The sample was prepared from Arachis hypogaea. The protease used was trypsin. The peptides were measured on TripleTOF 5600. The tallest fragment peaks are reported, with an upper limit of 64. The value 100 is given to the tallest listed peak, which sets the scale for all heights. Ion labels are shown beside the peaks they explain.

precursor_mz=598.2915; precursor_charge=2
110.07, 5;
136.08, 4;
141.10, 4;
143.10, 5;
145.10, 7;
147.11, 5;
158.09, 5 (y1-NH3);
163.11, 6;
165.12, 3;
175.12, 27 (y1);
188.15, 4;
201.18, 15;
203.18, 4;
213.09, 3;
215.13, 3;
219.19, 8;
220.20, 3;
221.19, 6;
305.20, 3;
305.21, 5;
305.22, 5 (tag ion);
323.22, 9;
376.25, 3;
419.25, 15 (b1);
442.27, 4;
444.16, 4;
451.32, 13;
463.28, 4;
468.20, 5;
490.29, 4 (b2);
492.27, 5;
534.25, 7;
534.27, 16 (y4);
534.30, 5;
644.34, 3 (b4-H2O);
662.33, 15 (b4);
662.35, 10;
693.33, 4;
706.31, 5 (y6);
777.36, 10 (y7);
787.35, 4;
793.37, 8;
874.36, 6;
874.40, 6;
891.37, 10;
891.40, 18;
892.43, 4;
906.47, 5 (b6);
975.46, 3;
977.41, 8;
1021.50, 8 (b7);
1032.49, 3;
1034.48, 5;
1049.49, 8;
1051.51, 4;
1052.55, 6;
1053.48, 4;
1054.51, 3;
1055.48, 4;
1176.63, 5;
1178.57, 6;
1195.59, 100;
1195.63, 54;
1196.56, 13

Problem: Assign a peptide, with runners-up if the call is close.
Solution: [iTRAQ8plex]-NAGDMLDR (99%)

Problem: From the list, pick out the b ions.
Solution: b1, b2, b4, b6 and b7.